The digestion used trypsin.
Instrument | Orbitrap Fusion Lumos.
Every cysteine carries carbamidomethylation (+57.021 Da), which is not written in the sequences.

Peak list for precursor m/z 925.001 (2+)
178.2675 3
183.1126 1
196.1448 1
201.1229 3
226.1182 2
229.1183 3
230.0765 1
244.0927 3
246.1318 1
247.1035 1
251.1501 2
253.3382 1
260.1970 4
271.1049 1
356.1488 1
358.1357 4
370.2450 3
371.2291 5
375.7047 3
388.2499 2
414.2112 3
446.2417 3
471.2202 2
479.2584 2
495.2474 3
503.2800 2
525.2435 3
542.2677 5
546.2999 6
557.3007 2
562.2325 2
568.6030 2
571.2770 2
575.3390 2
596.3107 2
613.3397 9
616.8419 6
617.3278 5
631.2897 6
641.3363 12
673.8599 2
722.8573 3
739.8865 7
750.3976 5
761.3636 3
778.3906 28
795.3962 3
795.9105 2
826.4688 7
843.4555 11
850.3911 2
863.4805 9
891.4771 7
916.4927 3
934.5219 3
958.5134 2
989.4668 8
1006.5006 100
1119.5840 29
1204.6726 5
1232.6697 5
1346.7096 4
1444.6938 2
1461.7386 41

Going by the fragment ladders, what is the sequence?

The precursor m/z of 925.001 at charge 2+ translates to a neutral mass of 1847.987 Da.

y series, reading in from the C-terminus, initial value water plus a proton (19.018):
y2 260.1970: +241.1792 = a gap that could be K + L/I
y3 388.2499: +128.0529 = Q
y4 503.2800: +115.0301 = D
y5 617.3278: +114.0478 = N
y(n) 958.5134: +341.1856 = a gap of unknown composition
Last y ion to whole peptide (MH+): 890.48 = a gap of unknown composition

In the b series, reading runs from the N-terminus and begins at a proton (1.007):
b(n) 414.2112: +413.2039 = a gap of unknown composition
b(n) 542.2677: +128.0565 = Q
b(n) 641.3363: +99.0686 = V
b(n) 778.3906: +137.0543 = H
b(n) 891.4771: +113.0865 = L/I
b(n) 1006.5006: +115.0235 = D
b(n) 1119.5840: +113.0834 = L/I
b(n) 1232.6697: +113.0857 = L/I
b(n) 1346.7096: +114.0399 = N
b(n) 1461.7386: +115.0290 = D
Last b ion to whole peptide (MH+, less water): 369.25 = a gap of unknown composition

Sequence with mass gaps: [gap 413.2039]QVHLDLLNDQ[gap 241.1792]. Each L may be isoleucine.

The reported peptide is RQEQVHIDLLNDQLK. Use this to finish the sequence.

RQE weighs 413.202, for the gap of 413.2039.
LK weighs 241.179, for the gap of 241.1792.
The whole peptide comes to 1847.985 Da, against 1847.987 measured.

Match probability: 99%
Matched peaks: {"y(2) +LK": 260.1970, "y(3) +Q": 388.2499, "y(4) +D": 503.2800, "y(5) +N": 617.3278, "y(8) +DLL": 958.5134, "b(3) +RQE": 414.2112, "b(4) +Q": 542.2677, "b(5) +V": 641.3363, "b(6) +H": 778.3906, "b(7) +I": 891.4771, "b(7)(2+)": 446.2417, "b(8) +D": 1006.5006, "b(9) +L": 1119.5840, "b(10) +L": 1232.6697, "b(10)(2+)": 616.8419, "b(11) +N": 1346.7096, "b(11)(2+)": 673.8599, "b(12) +D": 1461.7386, "b(13)(2+) +Q": 795.3962, "y(3)-18": 370.2450, "y(3)-17": 371.2291, "y(7)-17": 826.4688, "y(10)-17(2+)": 596.3107, "b(4)-17": 525.2435, "b(6)-17": 761.3636, "b(8)-17": 989.4668, "b(8)-17(2+)": 495.2474, "b(12)-17": 1444.6938, "b(12)-17(2+)": 722.8573, "a(5)": 613.3397, "a(6)": 750.3976, "a(7)": 863.4805, "a(10)": 1204.6726, "precursor-17(2+)": 916.4927, "int(ID-28)": 201.1229, "int(ID)": 229.1183, "int(ND)": 230.0765, "int(DQ)": 244.0927, "int(HI)": 251.1501, "int(NDQ)": 358.1357, "int(LNDQ)": 471.2202, "int(HIDL)": 479.2584}